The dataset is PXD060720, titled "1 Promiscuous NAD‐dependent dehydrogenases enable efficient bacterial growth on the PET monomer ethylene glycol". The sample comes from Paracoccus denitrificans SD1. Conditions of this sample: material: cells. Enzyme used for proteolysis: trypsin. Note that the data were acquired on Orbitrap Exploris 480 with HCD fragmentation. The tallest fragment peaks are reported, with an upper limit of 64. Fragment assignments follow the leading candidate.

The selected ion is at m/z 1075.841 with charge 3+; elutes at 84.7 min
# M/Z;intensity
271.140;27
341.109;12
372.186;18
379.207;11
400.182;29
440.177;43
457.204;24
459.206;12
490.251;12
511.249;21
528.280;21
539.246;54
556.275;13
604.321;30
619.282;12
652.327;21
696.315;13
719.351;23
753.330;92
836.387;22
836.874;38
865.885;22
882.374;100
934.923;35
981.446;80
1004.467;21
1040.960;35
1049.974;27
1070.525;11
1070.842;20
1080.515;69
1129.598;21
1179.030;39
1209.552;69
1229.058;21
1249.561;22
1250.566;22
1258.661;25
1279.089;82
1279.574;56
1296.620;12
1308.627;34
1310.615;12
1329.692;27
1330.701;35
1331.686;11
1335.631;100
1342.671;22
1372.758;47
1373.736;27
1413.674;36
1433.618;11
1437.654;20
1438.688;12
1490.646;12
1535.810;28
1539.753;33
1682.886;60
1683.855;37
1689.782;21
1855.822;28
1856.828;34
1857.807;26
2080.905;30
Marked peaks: y5 = 696.315; y6 +G = 753.330; y7 +E = 882.374; y8 +V = 981.446; y9 +V = 1080.515; y10 +E = 1209.552; y11 +V = 1308.627; y12 +E = 1437.654; y12^2+ = 719.351; y16 = 1855.822; y18^2+ +N[+0.9840]K = 1049.974; y20^2+ +EE = 1179.030; y22^2+ +TV = 1279.089; y23^2+ +I = 1335.631; y25^2+ +GV = 1413.674; b3 +VGN = 271.140; b4 +E = 400.182; b5 +G = 457.204; b6 +V = 556.275; y18-18 = 2080.905; y18-18^2+ = 1040.960; b5-17 = 440.177; b6-17 = 539.246; b7-17 = 652.327; a4 = 372.186; a6 = 528.280; int. TVEE = 459.206; y16 13C = 1856.828
Putative peptide: VGNEGVITVEEN[+0.9840]KGMETEVEVVEGMQFDR
Match confidence: 0.85
Chemical formula: C135H217N35O52S2 | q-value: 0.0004 | Taxon: Paracoccus denitrificans | Residues whose order the peaks leave open: V1-N3, T8-V9, N12-K13, G14-T17, M25-R29